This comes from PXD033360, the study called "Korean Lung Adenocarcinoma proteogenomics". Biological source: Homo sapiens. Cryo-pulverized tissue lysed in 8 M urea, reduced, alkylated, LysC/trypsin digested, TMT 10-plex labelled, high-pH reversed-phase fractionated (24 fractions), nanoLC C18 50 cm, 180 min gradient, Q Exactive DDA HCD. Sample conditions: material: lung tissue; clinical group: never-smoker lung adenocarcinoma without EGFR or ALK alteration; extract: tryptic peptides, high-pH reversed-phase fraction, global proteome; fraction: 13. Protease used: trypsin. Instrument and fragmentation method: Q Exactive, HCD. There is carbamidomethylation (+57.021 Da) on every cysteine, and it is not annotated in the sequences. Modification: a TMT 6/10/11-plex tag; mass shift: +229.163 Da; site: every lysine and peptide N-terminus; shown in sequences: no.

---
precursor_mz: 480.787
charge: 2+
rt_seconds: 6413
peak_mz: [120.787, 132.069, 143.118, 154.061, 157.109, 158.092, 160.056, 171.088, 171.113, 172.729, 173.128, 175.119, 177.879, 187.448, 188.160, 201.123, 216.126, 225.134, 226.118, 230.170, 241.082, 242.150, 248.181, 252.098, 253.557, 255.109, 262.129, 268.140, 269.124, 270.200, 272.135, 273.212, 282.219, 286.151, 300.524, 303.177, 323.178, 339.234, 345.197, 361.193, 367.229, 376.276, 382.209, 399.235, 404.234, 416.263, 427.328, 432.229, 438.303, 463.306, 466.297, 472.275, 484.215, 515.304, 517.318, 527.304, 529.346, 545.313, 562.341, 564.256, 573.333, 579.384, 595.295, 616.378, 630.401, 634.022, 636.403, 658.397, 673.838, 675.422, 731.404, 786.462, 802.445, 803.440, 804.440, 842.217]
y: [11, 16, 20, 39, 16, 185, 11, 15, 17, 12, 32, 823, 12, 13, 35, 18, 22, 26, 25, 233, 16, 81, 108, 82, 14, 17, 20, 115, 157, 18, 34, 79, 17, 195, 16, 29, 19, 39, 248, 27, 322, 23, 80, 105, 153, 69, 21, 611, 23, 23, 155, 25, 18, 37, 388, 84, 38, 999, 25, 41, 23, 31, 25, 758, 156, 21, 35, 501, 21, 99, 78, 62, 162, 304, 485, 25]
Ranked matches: {"DSLLAGR": "low", "DSLALGR": "very low"}
These differ by one swap of neighbours.
Precursor neutral mass: 959.559 Da
Explained peaks for the leading candidate: 175.119 = y1, 303.177 = y3, 416.263 = y4, 529.346 = y5, 616.378 = y6, 345.197 = b1, 432.229 = b2, 545.313 = b3, 658.397 = b4, 786.462 = b6, 157.109 = y1-18, 158.092 = y1-17, 286.151 = y3-17, 399.235 = y4-17, 527.304 = b3-18, 404.234 = a2, 517.318 = a3, 630.401 = a4, 472.275 = prec-17^2, 173.128 = SL-28 internal, 201.123 = SL internal, 242.150 = LAG internal, 230.170 = tag ion